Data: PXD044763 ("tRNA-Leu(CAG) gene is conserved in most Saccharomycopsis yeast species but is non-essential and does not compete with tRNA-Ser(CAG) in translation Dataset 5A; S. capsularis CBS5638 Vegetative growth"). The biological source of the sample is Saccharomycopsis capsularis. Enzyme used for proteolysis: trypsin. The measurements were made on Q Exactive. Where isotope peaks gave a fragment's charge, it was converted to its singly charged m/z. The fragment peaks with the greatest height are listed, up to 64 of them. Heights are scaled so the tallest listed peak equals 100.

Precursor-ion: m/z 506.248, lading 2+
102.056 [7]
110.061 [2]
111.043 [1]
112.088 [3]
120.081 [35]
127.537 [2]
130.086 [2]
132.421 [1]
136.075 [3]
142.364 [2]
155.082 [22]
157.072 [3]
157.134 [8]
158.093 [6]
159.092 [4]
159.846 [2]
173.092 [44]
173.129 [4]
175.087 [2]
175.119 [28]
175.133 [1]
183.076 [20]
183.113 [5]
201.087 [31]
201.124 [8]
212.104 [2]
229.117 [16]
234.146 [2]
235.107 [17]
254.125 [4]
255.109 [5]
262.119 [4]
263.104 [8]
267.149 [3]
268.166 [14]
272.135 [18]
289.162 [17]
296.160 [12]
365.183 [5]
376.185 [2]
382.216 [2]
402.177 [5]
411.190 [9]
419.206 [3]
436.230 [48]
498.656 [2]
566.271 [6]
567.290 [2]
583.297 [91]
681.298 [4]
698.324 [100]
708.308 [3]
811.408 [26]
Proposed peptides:
1. EAIDFFNR | 0.99
PTMs: none; Calculated monoisotopic mass: 1010.4821 Da; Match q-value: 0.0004; Protein: alcohol dehydrogenase (DASC09_031580, A0AAV5QNU6); Location: 330-337; Stretches of unproven order: E1-A2
What each peak is:
- y1 +R, 175.119
- y2 +N, 289.162
- y3 +F, 436.230
- y4 +F, 583.297
- y5 +D, 698.324
- y6 +I, 811.408
- b2 +EA, 201.087
- y1-NH3, 158.093
- y2-NH3, 272.135
- y3-NH3, 419.206
- y4-NH3, 566.271
- y5-NH3, 681.298
- b2-H2O, 183.076
- b3-H2O, 296.160
- b4-H2O, 411.190
- a1, 102.056
- a2, 173.092
- int ID-CO, 201.124
- int ID, 229.117
- int DF-CO, 235.107
- int FN, 262.119
- int DF, 263.104
- int IDF, 376.185
- immonium R-NH3, 112.088
- immonium F, 120.081